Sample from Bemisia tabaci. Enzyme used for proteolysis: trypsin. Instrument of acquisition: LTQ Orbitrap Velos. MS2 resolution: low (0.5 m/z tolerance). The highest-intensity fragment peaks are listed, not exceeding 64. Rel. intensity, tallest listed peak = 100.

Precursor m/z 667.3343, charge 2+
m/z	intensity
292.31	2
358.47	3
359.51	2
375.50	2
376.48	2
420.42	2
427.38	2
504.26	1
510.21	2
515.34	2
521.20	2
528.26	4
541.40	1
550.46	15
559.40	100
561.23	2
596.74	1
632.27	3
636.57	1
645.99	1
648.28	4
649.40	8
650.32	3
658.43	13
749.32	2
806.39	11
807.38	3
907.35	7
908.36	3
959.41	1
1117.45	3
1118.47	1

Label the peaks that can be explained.
y5 = 561.23, y6 = 648.28, y7 = 749.32, y8 = 806.39, y9 = 907.35, y11 = 1117.45, y11(2+) = 559.40, b5 = 528.26, b10 = 959.41, y11-18(2+) = 550.46, b5-18 = 510.21, precursor-18(2+) = 658.43, y8 iso1 = 807.38, y9 iso1 = 908.36, y11 iso1 = 1118.47

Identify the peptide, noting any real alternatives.
  SEPLTGTSSVEAR (0.99)

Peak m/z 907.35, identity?
The peak at m/z 907.35 is the ion y9, which here means the last 9 residues (TGTSSVEAR), charge 1+.

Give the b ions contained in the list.
b5 and b10.

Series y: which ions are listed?
y5, y6, y7, y8, y9 and y11.

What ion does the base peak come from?
The peak at m/z 559.40 comes from y11(2+), that is, the last 11 residues (PLTGTSSVEAR), charge 2+.